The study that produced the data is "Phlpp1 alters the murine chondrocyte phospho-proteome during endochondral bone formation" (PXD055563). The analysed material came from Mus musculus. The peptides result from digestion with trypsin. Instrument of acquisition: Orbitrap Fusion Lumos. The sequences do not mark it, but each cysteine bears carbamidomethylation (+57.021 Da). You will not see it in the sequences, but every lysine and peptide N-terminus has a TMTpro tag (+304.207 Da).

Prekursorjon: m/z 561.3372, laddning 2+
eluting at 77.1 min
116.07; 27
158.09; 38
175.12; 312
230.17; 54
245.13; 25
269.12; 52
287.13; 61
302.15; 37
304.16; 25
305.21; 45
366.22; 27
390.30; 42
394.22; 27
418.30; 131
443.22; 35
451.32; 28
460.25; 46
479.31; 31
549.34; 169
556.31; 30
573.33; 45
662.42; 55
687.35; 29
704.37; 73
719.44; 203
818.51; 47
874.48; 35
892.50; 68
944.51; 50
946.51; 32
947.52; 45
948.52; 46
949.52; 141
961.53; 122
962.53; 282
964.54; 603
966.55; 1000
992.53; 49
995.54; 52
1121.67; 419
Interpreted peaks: 175.12 = y1 +R, 304.16 = y2 +E, 460.25 = y4 +GV, 573.33 = y5 +I, 704.37 = y6 +M, 418.30 = b1 +L, 549.34 = b2 +M, 662.42 = b3 +I, 719.44 = b4 +G, 818.51 = b5 +V, 158.09 = y1-NH3, 287.13 = y2-NH3, 443.22 = y4-NH3, 556.31 = y5-NH3, 687.35 = y6-NH3, 390.30 = a1, 1121.67 = p, 302.15 = internal MIG, 305.21 = intact tag
Leading candidate: LMIGVER (prob. 99%)
Mods: only the fixed ones | Chemical formula: C43[13C]7H89N11[15N]2O13S | Calculated monoisotopic mass: 1120.6599 Da | Precursor mass error: -0.1 ppm | Intensity explained: 40% | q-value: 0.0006 | Organism: Mus musculus | Residues whose order the peaks leave open: none